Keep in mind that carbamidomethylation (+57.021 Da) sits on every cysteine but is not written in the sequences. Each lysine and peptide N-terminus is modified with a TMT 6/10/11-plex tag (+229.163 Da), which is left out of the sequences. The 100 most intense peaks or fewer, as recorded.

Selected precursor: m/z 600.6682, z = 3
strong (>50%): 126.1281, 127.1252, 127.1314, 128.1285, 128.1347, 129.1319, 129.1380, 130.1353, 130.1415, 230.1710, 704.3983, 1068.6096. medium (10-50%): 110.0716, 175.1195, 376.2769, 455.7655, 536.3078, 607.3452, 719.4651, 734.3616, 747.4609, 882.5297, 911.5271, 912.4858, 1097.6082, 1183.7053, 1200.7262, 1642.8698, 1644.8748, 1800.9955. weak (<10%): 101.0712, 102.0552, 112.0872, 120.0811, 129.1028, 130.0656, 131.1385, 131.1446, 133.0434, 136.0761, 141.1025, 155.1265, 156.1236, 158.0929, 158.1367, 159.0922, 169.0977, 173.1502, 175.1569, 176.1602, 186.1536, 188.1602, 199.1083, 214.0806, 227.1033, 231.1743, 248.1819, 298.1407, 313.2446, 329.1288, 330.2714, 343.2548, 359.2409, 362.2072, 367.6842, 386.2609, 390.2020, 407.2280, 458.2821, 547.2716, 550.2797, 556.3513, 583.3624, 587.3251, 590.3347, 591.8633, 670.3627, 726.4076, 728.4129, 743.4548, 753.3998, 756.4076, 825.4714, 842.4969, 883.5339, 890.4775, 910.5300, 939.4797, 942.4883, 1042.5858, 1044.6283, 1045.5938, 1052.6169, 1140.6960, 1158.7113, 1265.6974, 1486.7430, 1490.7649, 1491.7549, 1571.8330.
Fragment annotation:
ion	m/z
y1	376.2769
y2	536.3078
y3	607.3452
y4	704.3983
y5	890.4775
b1	390.2020
b2	747.4609
b3	910.5300
b3(2+)	455.7655
a1	362.2072
a2	719.4651
a3	882.5297
PAC internal	329.1288
imm(C(cam))	133.0434
imm(Y)	136.0761
imm(W)	159.0922
intact tag	230.1710
reporter ion	126.1281
reporter ion	127.1252
reporter ion	127.1314
reporter ion	128.1285
reporter ion	128.1347
reporter ion	129.1319
reporter ion	129.1380
reporter ion	130.1353
reporter ion	130.1415
reporter ion	131.1385
reporter ion	131.1446
intact tag+i	231.1743
a3+i	883.5339
Putative IDs: {"CKYWPACK": 0.99}
Modifications: only the fixed ones; Elemental formula: C74[13C]12H133N16[15N]3O18S2; Calculated mass: 1798.9831 Da; Precursor mass error: -0.2 ppm; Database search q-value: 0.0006; Taxon: Homo sapiens; Order not fixed by the main ion series: none

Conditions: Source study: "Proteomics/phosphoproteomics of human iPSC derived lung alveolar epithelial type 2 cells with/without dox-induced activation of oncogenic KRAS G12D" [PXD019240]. Species: Homo sapiens. Conditions of this sample: strain: iPSC line with NKX2-1 GFP and SFTPC tdTomato reporters; material: iPSC-derived alveolar epithelial type 2 cells; genotype: doxycycline-inducible KRAS G12D in AAVS1; extract: whole proteome; tmt mix: doxycycline vs vehicle. Proteins were subjected to digestion with trypsin. Note that the instrument was Q Exactive HF-X. Fragment peaks have been charge-reduced to 1+ wherever their charge could be determined.